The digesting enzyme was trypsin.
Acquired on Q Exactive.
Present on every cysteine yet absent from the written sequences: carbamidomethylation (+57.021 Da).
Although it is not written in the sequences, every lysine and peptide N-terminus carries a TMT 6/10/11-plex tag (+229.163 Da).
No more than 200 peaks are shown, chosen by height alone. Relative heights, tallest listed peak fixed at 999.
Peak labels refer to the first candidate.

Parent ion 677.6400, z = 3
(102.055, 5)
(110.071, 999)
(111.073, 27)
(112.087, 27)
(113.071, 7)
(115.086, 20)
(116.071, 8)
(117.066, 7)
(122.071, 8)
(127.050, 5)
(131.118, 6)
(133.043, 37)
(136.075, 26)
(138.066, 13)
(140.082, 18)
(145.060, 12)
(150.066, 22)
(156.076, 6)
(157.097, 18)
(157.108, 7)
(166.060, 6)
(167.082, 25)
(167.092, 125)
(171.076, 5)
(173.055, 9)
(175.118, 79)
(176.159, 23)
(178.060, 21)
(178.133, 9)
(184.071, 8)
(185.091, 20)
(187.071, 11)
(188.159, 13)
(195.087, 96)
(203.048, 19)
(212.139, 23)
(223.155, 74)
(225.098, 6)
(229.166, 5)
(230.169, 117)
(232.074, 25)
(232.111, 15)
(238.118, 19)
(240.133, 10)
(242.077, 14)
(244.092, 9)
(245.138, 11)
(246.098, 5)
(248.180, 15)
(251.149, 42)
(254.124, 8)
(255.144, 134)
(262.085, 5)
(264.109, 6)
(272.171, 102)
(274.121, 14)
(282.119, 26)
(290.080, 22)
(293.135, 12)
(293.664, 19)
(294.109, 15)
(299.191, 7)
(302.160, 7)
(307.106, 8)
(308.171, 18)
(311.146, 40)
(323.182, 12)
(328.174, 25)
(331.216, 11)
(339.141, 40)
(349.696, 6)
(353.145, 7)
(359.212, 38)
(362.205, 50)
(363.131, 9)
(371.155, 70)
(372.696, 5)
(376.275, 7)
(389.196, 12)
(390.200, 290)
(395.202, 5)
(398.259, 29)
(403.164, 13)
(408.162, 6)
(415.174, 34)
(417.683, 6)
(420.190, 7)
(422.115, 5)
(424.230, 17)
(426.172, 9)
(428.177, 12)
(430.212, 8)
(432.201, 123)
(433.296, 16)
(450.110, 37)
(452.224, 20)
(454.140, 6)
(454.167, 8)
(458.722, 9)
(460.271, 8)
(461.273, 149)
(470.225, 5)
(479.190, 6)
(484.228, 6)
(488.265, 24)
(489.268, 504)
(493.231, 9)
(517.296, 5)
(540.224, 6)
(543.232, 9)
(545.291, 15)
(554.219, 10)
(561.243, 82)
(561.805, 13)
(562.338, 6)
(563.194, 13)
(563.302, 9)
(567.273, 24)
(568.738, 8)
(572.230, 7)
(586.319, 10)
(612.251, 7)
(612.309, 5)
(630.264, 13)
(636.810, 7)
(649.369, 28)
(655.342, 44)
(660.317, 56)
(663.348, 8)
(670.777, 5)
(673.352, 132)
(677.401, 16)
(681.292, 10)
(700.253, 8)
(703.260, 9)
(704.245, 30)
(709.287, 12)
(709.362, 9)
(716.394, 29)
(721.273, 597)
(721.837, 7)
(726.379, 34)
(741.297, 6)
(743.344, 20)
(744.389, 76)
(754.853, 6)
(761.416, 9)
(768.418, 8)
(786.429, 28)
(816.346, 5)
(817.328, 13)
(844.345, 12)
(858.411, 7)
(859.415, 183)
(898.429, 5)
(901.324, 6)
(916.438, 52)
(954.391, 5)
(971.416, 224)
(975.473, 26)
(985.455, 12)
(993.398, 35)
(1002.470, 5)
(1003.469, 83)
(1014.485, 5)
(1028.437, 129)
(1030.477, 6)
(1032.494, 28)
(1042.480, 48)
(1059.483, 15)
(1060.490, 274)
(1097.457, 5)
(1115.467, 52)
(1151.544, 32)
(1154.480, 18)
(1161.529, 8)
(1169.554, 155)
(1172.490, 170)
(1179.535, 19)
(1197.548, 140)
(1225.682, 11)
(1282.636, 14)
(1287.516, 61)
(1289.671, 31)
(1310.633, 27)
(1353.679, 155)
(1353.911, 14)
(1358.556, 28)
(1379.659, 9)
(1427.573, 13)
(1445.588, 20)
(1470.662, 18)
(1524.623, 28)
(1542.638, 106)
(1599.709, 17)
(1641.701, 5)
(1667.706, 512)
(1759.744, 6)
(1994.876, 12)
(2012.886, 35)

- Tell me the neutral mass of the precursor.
  The neutral mass is 2029.898 Da, from (m/z − 1.00728) × 3.

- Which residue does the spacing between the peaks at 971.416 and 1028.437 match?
  Delta = 57.021; match: glycine (G) (residue mass 57.021).

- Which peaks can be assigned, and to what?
  imm E 102.055, imm H 110.071, imm H isotope 111.073, imm R-NH3 112.087, internal-GS-CO 117.066, internal-GS-H2O 127.050, imm C(cam) 133.043, internal-GS 145.060, internal-PS-CO 157.097, y1-H2O 157.108, internal-PS-H2O 167.082, internal-GH-CO 167.092, internal-DG 173.055, y1 175.118, internal-PS 185.091, internal-AD 187.071, internal-GH 195.087, internal-HI-CO 223.155, intact tag 230.169, internal-ADG 244.092, internal-HI 251.149, y2-NH3 255.144, internal-CE-CO 262.085, internal-SGH-H2O 264.109, y2 272.171, internal-IC 274.121, internal-SGH 282.119, internal-CE 290.080, internal-GHI 308.171, internal-GSGH 339.141, a1 362.205, internal-PSAD 371.155, b1 390.200, internal-SGHI 395.202, internal-ICE 403.164, y3-NH3 415.174, y6^2 417.683, internal-PSADG 428.177, y3 432.201, internal-CEC 450.110, a2 461.273, b2 489.268, internal-HICE 540.224, y4-H2O 543.232, y4 561.243, internal-ICEC 563.194, b3 586.319, b4-H2O 655.342, y12-H2O^2 670.777, b4 673.352, y5-H2O 703.260, y5-NH3 704.245, a5 716.394, y5 721.273, b5-H2O 726.379, b5 744.389, y6-H2O 816.346, y6-NH3 817.328, b6 859.415, b7-H2O 898.429, b7 916.438, y7-NH3 954.391, y7 971.416, a8 975.473, b8-H2O 985.455, b8 1003.469, y8 1028.437, a9 1032.494, b9-H2O 1042.480, b9 1060.490, y9-H2O 1097.457, y9 1115.467, y10-H2O 1154.480, a10 1169.554, y10 1172.490, b10-H2O 1179.535, b10 1197.548, a11 1282.636, y11 1287.516, b11 1310.633, y12 1358.556, y13-H2O 1427.573, y13 1445.588, b12 1470.662, y14-H2O 1524.623, y14 1542.638, b13 1599.709, y15 1641.701, b14 1759.744

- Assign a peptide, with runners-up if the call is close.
    CVPSADGSGHICECPR (99%)

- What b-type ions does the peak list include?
  b1, b2, b3, b4, b5, b6, b7, b8, b9, b10, b11, b12, b13 and b14.

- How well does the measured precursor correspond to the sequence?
  +0.5 ppm, based on a calculated m/z of 677.6396.

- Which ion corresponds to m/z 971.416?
  At m/z 971.416: y7, corresponding to the last 7 residues (HICECPR), charge 1+.